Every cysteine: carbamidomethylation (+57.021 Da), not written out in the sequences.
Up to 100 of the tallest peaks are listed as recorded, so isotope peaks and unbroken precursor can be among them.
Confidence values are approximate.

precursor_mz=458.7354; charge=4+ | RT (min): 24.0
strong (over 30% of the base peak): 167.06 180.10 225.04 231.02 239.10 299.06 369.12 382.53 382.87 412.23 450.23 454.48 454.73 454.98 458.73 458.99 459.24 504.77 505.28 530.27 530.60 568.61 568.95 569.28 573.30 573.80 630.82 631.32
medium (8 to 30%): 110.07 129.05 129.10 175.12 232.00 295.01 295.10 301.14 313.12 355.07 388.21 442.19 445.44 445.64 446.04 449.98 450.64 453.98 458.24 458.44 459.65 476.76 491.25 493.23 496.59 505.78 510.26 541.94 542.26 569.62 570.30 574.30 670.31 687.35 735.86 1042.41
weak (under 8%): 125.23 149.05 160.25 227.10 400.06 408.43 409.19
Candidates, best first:
1. KDTNIDHGQPRPPSNR [99%]
Mods: none
Molecular formula: C75H122N28O26
Monoisotopic mass: 1830.9085 Da
Organism: Homo sapiens
Measured neutral mass: 1830.912 Da
Order taken from the database: G8-Q9, P10-R11, P12-N15
Matched peaks: 175.12 y1; 570.30 y5; 412.23 y7^2; 504.77 y9^2; 573.30 y10^2; 382.53 y10^3; 630.82 y11^2; 687.35 y12^2; 496.59 y13^3; 530.27 y14^3; 568.61 y15^3; 735.86 y13-NH3^2; 227.10 b2-NH3; 442.19 b4-NH3; 670.31 b6-NH3; 454.48 precursor-NH3^4; 458.73 precursor^4; 110.07 immonium H; 382.87 y10^3 isotope; 454.73 precursor-NH3^4 isotope; 454.98 precursor-NH3^4 2nd isotope; 458.99 precursor^4 isotope; 459.24 precursor^4 2nd isotope; 505.28 y9^2 isotope; 505.78 y9^2 2nd isotope; 530.60 y14^3 isotope; 568.95 y15^3 isotope; 569.28 y15^3 2nd isotope; 569.62 y15^3 3rd isotope; 573.80 y10^2 isotope; 574.30 y10^2 2nd isotope; 631.32 y11^2 isotope

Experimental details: The sample comes from Homo sapiens. The protease used was trypsin. Fragmented using HCD.